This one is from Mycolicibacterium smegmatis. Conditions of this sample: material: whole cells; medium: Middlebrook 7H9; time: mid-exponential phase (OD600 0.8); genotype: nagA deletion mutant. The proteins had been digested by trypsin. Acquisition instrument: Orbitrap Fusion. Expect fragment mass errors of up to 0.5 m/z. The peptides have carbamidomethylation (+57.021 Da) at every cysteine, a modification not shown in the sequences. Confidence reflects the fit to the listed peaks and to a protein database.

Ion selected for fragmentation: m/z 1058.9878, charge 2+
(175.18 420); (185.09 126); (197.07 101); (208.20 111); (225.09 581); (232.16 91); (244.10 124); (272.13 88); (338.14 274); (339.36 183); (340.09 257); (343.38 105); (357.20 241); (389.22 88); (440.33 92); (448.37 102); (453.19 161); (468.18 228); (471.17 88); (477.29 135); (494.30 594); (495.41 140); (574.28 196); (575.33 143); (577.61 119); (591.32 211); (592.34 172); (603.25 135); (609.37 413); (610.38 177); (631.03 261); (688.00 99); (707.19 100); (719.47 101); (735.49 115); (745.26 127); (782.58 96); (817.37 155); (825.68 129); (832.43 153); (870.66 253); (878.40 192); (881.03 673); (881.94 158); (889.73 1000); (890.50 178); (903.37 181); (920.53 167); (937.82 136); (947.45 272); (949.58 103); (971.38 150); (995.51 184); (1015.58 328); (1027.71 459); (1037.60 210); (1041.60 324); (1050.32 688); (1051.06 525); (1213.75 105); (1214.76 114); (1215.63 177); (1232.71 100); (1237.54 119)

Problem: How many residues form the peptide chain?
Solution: Length: 17 residues.

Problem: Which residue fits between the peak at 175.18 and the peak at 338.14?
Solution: The two peaks differ by 162.96; this matches tyrosine (Y), residue mass 163.06.

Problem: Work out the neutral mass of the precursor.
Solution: From (m/z − 1.00728) × 2 we get 2115.961 Da.

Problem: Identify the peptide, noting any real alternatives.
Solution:
- SHDQYNTTIYGLDDRYR	0.99

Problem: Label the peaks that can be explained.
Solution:
- y(1), 175.18
- a(2), 197.07
- b(2), 225.09
- y(2), 338.14
- b(3), 340.09
- b(4), 468.18
- y(3)-NH3, 477.29
- y(3), 494.30
- y(3) isotope, 495.41
- y(4)-H2O, 591.32
- a(5), 603.25
- y(4), 609.37
- y(4) isotope, 610.38
- b(6), 745.26
- y(13)(2+), 825.68
- y(14)(2+), 889.73
- b(8), 947.45
- y(16)(2+), 1015.58
- prec-H2O(2+), 1050.32

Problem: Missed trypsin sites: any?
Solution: Missed sites: 1, after R15.